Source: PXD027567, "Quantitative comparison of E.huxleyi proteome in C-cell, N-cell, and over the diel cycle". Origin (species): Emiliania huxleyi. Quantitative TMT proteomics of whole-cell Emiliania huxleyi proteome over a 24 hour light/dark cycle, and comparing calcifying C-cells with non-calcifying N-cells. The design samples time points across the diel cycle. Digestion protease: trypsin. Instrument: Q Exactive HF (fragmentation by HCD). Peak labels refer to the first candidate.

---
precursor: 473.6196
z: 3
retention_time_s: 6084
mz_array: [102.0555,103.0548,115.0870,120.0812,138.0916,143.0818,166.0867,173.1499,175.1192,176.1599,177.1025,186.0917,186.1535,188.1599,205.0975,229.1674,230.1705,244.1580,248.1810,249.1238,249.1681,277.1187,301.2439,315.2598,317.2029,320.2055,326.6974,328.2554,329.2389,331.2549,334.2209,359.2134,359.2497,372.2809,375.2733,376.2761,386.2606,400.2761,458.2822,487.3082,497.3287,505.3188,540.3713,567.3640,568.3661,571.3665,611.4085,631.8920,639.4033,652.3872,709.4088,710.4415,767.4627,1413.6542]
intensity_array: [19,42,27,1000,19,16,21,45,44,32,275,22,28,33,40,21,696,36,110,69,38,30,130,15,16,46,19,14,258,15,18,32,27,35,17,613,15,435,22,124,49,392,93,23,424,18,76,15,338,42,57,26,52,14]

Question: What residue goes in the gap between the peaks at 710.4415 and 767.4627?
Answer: The distance between the peaks is 57.0212, which fits the residue mass of glycine (G), 57.0215.

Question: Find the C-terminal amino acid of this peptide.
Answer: K (lysine).

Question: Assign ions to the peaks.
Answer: 120.0812 imm F, 230.1705 whole tag, 376.2761 y1, 400.2761 b2, 568.3661 b4, 505.3188 y2, 639.4033 b5, 177.1025 int GF-CO, 329.2389 b1, 301.2439 a1, 487.3082 y2-H2O, 540.3713 a4, 611.4085 a5, 249.1238 int FE-CO, 709.4088 y4, 767.4627 b7, 497.3287 b3, 652.3872 y3, 205.0975 int GF, 244.1580 y2-H2O 2+, 372.2809 a2, 277.1187 int FE, 359.2497 y1-NH3, 115.0870 int AA-CO, 710.4415 b6, 326.6974 y3 2+, 102.0555 imm E, 143.0818 int AA

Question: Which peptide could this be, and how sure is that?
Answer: [TMT6plex]-VAPAAAGFEK[TMT6plex], 0.99

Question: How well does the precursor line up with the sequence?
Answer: The theoretical m/z is 473.6184, which gives an error of +2.4 ppm.

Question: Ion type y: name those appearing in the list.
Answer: y1, y2, y3 and y4.